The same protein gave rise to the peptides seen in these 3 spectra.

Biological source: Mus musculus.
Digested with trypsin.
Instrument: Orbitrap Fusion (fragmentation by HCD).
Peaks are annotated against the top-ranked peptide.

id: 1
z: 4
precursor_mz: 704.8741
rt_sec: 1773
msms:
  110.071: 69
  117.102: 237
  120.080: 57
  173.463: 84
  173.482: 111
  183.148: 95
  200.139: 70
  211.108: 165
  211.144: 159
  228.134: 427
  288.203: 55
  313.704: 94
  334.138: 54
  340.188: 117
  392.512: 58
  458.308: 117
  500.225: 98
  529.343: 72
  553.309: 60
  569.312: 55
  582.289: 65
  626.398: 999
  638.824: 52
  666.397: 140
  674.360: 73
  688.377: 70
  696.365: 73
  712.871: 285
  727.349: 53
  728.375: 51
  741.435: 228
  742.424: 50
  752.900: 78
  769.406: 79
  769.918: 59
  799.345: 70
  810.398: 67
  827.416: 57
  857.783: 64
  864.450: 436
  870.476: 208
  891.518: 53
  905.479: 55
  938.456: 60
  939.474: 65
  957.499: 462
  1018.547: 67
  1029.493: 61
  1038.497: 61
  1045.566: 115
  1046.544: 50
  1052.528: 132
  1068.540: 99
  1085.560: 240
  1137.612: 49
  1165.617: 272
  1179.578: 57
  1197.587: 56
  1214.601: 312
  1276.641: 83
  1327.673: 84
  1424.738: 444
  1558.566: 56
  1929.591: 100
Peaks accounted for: 288.20 y2, 458.31 y4, 529.34 y5, 626.40 y6, 313.70 y6^2, 870.48 y8, 957.50 y9, 1085.56 y10, 1214.60 y11, 1327.67 y12, 1424.74 y13, 712.87 y13^2, 769.41 y14^2, 1045.57 y19^2, 228.13 b2, 727.35 b6, 1068.54 y10-NH3, 1197.59 y11-NH3, 211.11 b2-NH3, 200.14 a2, 183.15 int LP-CO, 211.14 int LP, 340.19 int PLE, 500.23 int FSQH, 553.31 int PAAAK[GG], 666.40 int PAAAK[GG]L, 110.07 imm H, 120.08 imm F
ID: VQFSQHPAAAK[GG]LPLEQSEDPAGLIR
Conf.: almost certain, 99%
Competing matches: none found

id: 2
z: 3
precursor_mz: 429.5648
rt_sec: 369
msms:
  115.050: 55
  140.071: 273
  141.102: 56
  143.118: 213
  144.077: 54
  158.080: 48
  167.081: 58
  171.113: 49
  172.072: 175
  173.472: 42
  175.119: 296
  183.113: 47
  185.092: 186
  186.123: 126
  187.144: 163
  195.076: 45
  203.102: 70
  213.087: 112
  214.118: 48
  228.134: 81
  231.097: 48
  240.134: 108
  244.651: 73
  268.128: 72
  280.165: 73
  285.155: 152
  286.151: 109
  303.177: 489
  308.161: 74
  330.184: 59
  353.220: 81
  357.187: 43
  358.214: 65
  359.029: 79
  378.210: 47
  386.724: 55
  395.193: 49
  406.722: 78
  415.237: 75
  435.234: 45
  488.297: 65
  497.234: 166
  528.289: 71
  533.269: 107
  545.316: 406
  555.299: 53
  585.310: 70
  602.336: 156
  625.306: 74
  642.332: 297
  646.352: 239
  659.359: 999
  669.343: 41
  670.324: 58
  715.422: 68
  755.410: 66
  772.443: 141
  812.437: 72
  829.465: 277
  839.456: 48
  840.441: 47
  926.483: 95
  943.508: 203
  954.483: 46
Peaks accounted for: 175.12 y1, 303.18 y2, 545.32 y3, 659.36 y4, 330.18 y4^2, 772.44 y5, 386.72 y5^2, 829.47 y6, 415.24 y6^2, 943.51 y7, 231.10 b2, 286.15 y2-NH3, 528.29 y3-NH3, 642.33 y4-NH3, 755.41 y5-NH3, 378.21 y5-NH3^2, 812.44 y6-NH3, 406.72 y6-NH3^2, 926.48 y7-NH3, 213.09 b2-H2O, 497.23 b5-H2O, 203.10 a2, 143.12 int GL-CO, 144.08 int NG-CO, 171.11 int GL, 172.07 int NG, 228.13 int IN, 285.16 int ING, 357.19 int NK[GG]
ID: ETINGLNK[GG]QR
Conf.: almost certain, 99%
Competing matches: none found

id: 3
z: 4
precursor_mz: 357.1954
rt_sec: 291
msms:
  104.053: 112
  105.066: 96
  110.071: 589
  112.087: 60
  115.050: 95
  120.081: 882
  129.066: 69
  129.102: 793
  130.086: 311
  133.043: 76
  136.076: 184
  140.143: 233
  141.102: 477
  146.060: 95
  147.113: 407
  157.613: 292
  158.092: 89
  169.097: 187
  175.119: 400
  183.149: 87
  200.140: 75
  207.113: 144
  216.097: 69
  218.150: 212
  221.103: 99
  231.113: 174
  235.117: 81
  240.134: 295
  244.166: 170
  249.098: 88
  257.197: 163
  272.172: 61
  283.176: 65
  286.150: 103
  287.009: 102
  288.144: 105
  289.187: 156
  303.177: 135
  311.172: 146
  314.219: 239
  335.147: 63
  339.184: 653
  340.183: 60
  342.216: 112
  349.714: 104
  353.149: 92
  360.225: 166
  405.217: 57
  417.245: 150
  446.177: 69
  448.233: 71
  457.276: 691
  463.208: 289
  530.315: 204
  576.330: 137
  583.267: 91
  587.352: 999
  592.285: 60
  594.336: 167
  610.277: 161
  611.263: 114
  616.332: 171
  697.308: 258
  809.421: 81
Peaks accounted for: 147.11 y1, 218.15 y2, 289.19 y3, 360.23 y4, 457.28 y5, 594.34 y6, 809.42 y8, 405.22 y8^2, 342.22 b2, 129.10 y1-H2O, 130.09 y1-NH3, 200.14 y2-H2O, 314.22 a2, 240.13 int PAA, 311.17 int PAAA, 110.07 imm H, 120.08 imm F
ID: K[GG]VQFSQHPAAAK
Conf.: almost certain, 99%
Competing matches: none found

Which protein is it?
Peptide-N(4)-(N-acetyl-beta-glucosaminyl)asparagine amidase (Ngly1, Q9JI78).

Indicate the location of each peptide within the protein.
KVQFSQHPAAAK (119-130), VQFSQHPAAAKLPLEQSEDPAGLIR (120-144), ETINGLNKQR (409-418).

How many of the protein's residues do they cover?
36 of 651 residues (6%).